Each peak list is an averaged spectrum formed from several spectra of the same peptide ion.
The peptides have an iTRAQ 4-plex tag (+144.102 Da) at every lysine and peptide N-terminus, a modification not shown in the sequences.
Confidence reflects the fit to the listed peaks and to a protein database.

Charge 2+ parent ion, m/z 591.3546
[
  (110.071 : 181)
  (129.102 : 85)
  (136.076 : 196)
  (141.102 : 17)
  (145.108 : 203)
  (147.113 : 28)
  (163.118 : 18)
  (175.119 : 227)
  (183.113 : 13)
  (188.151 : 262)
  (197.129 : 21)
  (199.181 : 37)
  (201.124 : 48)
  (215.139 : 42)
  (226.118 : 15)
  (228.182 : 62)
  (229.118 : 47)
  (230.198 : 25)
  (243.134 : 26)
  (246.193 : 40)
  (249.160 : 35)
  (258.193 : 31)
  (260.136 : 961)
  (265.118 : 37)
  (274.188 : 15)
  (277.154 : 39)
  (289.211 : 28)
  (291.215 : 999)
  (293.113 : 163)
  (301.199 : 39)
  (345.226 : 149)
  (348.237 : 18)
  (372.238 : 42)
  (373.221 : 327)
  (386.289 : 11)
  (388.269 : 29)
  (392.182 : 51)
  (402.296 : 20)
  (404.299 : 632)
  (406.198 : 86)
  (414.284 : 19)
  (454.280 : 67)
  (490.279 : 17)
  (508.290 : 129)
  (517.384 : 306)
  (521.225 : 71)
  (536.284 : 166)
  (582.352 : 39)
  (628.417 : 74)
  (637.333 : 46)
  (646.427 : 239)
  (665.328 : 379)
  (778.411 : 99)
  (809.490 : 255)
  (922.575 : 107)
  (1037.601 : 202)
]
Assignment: DIYEILK (very likely) / DIYELIK (long shot)
The sequence fits with Ile and with Leu.
Formula: C50[13C]6H92N10[15N]2O15; Theoretical neutral mass: 1180.6947 Da; Matched intensity: 77%; Cleavages seen: 6 of 6; Order not shown by the fragments: none
Fragment ions (top candidate):
| m/z | ion |
|---|---|
| 291.215 | y1 |
| 260.136 | b1 |
| 404.299 | y2 |
| 665.328 | b4 |
| 373.221 | b2 |
| 517.384 | y3 |
| 809.490 | y5 |
| 646.427 | y4 |
| 145.108 | tag ion |
| 136.076 | immonium Y |
| 536.284 | b3 |
| 293.113 | int. YE |
| 345.226 | a2 |
| 508.290 | a3 |
| 922.575 | y6 |
| 778.411 | b5 |
| 406.198 | int. IYE |
| 628.417 | y4-H2O |
| 637.333 | a4 |
| 215.139 | int. EI-CO |
| 582.352 | precursor-H2O++ |
| 277.154 | int. IY |
| 265.118 | int. YE-CO |
| 249.160 | int. IY-CO |
| 243.134 | int. EI |
| 274.188 | y1-NH3 |
| 386.289 | y2-H2O |

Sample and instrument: Organism of origin: Plasmodium falciparum. The fragmentation method was HCD.